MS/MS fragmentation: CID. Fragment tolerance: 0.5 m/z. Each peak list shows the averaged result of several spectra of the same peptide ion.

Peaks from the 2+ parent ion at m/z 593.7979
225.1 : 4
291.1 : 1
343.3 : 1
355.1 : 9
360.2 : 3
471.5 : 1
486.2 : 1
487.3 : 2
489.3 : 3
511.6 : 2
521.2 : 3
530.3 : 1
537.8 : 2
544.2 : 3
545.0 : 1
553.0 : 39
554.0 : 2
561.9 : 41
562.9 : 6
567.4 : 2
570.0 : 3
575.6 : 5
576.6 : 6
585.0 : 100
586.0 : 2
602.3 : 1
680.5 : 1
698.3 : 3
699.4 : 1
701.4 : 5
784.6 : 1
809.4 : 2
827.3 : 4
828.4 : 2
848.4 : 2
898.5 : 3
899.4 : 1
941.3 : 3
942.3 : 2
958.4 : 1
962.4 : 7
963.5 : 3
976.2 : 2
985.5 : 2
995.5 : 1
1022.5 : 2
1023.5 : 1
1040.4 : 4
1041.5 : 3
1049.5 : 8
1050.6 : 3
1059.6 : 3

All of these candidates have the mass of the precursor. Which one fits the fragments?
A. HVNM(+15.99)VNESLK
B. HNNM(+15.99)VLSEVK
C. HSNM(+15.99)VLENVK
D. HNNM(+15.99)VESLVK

Option C. Matched fragment ions of the b and y series: 3 for A, 6 for B, 16 for C and 7 for D.

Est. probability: 99%
Peaks accounted for: 360.2 (y3), 489.3 (y4), 701.4 (y6), 962.4 (y8), 1049.5 (y9), 225.1 (b2), 698.3 (b6), 827.3 (b7), 941.3 (b8), 1040.4 (b9), 585.0 (parent-H2O^2+), 699.4 (b6 iso1), 828.4 (b7 iso1), 942.3 (b8 iso1), 963.5 (y8 iso1), 1041.5 (b9 iso1), 1050.6 (y9 iso1)